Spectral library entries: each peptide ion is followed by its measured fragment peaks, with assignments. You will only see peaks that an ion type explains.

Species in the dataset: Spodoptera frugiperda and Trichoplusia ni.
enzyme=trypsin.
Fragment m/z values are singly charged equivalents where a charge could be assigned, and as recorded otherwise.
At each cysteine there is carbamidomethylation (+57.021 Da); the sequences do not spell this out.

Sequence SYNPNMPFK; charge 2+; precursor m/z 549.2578
120.080 4 (imm F); 129.102 7 (y1-H2O+); 136.076 22 (imm Y); 147.113 6 (y1+); 212.104 5 (internal NP)
223.108 100 (a2+); 251.103 15 (b2+); 367.191 5 (y6++); 391.235 25 (y3+); 522.274 7 (y4+)
733.370 62 (y6+); 847.414 38 (y7+)
Confidence in the match: 99%